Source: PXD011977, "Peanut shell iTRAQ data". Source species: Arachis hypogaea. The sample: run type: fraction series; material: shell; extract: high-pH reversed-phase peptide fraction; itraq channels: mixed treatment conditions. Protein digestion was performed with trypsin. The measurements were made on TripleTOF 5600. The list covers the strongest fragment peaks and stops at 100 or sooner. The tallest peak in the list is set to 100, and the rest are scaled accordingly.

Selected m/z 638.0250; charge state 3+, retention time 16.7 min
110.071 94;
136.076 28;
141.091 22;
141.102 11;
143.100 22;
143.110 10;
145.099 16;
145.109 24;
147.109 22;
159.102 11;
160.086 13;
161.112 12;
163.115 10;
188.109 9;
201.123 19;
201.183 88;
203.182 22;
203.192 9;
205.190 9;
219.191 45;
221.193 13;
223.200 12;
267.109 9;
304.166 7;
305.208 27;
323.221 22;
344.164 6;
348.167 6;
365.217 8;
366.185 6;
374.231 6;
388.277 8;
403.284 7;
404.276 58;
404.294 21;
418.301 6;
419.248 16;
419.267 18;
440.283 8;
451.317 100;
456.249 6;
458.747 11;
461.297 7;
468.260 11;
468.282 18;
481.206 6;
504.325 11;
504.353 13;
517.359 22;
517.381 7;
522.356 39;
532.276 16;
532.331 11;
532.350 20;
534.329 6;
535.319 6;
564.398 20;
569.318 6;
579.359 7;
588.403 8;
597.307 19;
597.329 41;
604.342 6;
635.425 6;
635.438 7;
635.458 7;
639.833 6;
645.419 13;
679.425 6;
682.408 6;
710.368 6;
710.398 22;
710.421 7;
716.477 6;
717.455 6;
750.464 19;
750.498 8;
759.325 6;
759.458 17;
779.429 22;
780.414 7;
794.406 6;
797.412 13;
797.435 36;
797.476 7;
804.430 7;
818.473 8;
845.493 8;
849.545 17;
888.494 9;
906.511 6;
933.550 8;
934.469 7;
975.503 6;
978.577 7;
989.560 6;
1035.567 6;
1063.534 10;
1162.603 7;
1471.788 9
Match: (itraq8)-YELSHEVDLAK(itraq8)
P(correct): 99%
Theoretical neutral mass: 1911.0563 Da
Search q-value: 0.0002
Taxon: Arachis hypogaea
Observed mass: 1911.053 Da
Order not fixed by the main ion series: none
Annotation: y1 = 451.317, y2 = 522.356, y3 = 635.438, y4 = 750.464, y5 = 849.545, y6 = 978.577, b1 = 468.282, b2 = 597.329, b3 = 710.398, b4 = 797.435, b6 = 1063.534, b6(2+) = 532.276, b7 = 1162.603, b4-18 = 779.429, b5-18(2+) = 458.747, a1 = 440.283, a2 = 569.318, a3 = 682.408, int(HEVD) = 481.206, imm. H = 110.071, imm. Y = 136.076